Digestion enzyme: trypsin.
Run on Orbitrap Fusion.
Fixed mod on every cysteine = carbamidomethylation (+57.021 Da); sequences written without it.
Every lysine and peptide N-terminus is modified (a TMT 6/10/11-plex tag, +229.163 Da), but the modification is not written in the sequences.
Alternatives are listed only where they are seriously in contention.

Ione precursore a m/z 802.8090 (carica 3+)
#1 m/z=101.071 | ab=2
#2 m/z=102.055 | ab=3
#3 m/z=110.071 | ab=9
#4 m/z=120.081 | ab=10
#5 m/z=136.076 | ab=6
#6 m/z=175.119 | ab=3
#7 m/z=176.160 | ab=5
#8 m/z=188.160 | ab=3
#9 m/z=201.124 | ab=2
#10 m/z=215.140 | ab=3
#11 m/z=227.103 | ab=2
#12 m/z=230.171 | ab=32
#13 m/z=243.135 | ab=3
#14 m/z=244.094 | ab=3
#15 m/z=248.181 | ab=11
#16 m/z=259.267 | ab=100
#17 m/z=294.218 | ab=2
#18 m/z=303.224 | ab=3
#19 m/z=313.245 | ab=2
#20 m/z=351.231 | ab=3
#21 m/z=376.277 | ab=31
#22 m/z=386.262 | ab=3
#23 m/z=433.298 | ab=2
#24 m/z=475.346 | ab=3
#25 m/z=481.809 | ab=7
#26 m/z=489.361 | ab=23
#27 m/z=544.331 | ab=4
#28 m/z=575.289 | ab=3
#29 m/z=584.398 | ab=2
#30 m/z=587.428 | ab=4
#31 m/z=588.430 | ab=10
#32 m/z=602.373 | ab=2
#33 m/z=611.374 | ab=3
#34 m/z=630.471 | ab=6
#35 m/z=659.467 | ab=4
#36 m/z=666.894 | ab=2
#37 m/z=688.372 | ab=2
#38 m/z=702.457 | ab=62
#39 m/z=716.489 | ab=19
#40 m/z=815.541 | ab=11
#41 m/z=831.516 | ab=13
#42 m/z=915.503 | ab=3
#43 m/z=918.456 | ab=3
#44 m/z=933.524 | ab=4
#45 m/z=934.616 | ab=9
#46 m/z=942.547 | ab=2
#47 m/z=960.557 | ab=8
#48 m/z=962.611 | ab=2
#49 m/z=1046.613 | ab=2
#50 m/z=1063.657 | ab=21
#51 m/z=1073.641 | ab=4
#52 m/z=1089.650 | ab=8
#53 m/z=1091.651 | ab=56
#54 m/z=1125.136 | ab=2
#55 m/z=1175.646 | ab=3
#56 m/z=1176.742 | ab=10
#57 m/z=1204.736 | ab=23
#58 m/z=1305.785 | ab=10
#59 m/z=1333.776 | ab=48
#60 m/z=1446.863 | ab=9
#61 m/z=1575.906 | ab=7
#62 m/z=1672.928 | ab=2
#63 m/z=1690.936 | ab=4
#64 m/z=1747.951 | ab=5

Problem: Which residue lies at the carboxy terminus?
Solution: K (lysine).

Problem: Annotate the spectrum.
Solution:
376.277,y1
489.361,y2
588.430,y3
659.467,y4
716.489,y5
831.516,y6
960.557,y7
1073.641,y8
587.428,b1
294.218,b1^2
702.457,b2
815.541,b3
962.611,b4
481.809,b4^2
1091.651,b5
1204.736,b6
1333.776,b7
1446.863,b8
1575.906,b9
1690.936,b10
1747.951,b11
942.547,y7-H2O
1672.928,b10-H2O
934.616,a4
1063.657,a5
1176.742,a6
1305.785,a7
215.140,internal EL-CO
243.135,internal EL
244.094,internal N[Deamidated]GA
102.055,imm E
120.081,imm F
230.171,intact tag

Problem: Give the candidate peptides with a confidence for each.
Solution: KDLFELELEN[Deamidated]GAVLK
Estimated probability: 99%
Competing matches: none close

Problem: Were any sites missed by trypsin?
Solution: 1, C-terminal to K1.

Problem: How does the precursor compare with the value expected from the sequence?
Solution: The error is +1.1 ppm, given a calculated m/z of 802.8081.